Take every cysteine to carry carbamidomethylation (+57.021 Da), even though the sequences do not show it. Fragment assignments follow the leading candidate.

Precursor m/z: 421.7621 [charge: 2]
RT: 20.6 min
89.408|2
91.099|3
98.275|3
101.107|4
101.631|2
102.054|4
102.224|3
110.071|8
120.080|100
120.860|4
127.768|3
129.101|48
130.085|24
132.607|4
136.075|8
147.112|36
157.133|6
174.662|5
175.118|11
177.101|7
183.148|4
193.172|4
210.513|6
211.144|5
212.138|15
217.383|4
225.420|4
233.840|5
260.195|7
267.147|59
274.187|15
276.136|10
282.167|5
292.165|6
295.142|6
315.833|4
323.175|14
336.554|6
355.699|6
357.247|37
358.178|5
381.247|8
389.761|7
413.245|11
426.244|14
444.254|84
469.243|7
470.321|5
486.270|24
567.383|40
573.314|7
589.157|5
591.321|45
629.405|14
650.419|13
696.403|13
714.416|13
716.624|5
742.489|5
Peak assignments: 147.112: y1, 260.195: y2, 357.247: y3, 567.383: y5, 714.416: y6, 276.136: b2, 486.270: b4, 292.165: b5^2, 696.403: b6, 129.101: y1-18, 130.085: y1-17, 650.419: y6-64, 212.138: b2-64, 469.243: b4-17, 101.107: a1, 389.761: precursor-64^2, 413.245: precursor-17^2, 358.178: internal M(ox)PL
Best hit: KM(ox)PLPLK
ID confidence: near certain
Alternatives: none in contention
Chemical formula: C39H71N9O9S
Monoisotopic mass: 841.5095 Da
Precursor mass error: +0.1 ppm
Share of listed intensity explained: 38%
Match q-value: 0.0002
Measured neutral mass: 841.510 Da

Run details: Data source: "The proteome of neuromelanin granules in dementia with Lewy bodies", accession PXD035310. Derived from Homo sapiens. Protease: trypsin. Acquired on Orbitrap Fusion Lumos with HCD.